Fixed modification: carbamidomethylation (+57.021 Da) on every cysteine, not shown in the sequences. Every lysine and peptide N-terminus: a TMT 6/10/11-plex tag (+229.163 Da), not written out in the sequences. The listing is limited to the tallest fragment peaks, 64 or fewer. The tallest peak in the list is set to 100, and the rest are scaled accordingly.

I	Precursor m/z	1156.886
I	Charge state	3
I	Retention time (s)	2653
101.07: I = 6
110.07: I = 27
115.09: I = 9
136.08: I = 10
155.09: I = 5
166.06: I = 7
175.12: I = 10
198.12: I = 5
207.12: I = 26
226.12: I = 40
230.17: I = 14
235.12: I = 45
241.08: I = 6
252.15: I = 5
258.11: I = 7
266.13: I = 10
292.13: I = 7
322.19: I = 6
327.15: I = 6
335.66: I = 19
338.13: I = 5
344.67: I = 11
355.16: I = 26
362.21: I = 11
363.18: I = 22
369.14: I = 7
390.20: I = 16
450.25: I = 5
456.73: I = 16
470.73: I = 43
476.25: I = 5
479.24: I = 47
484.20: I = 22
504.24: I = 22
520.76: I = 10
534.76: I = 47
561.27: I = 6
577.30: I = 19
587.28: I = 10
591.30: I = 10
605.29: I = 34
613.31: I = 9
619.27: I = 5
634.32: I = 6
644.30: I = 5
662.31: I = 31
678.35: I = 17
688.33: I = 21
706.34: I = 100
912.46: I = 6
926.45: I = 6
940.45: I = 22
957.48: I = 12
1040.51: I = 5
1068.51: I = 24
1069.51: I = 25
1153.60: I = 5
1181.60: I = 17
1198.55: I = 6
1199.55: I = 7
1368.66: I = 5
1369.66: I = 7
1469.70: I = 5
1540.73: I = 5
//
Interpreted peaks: y1 (175.12), y2 (322.19), y3 (450.25), y4 (613.31), y7 (926.45), y8 (1069.51), y9 (1198.55), y11 (1368.66), y12 (1469.70), y13 (1540.73), b1 (390.20), b2 (504.24), b3 (605.29), b4 (706.34), b6 (940.45), b6++ (470.73), b7 (1068.51), b7++ (534.76), b8 (1181.60), b8++ (591.30), b3-H2O (587.28), b4-H2O (688.33), a1 (362.21), a2 (476.25), a3 (577.30), a4 (678.35), a6 (912.46), a7 (1040.51), a8 (1153.60), int. PQ-CO (198.12), int. PH-CO (207.12), int. PQ (226.12), int. PH (235.12), int. QE (258.11), int. HQ (266.13), int. QY (292.13), int. PQE (355.16), int. PHQ (363.18), int. PQEE (484.20), imm(Q) (101.07), imm(H) (110.07), imm(Y) (136.08), whole tag (230.17), y9 13C (1199.55), y11 13C (1369.66)
Rank 1: CNTTPHQIPQEEYTATGLEE(me)NAQYQFR
Reliability: 85%
Could also be: n/a
Modifications: methylation on E20
Elemental formula: C147[13C]4H227N40[15N]O51S
Explained intensity: 79%
Protein match: Titin (Ttn, A2ASS6)
Position in protein: 21028-21054
Species: Mus musculus
Observed mass: 3467.636 Da
Residues the ladder does not order: P5-H6, P9-T14, G17-L18, N21-Q23

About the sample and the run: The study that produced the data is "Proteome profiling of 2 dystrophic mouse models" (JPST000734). Sample: Mus musculus. The sample: strain: C57BL/6 background; material: tibialis anterior muscle; health: mixed: healthy and Duchenne muscular dystrophy models; time: 16 weeks of age; multiplexed genotypes: wild type, mdx, mdx52 (3 mice each); fraction: IEF fraction 72. Digestion was done with trypsin. Instrument and fragmentation method: Q Exactive, HCD.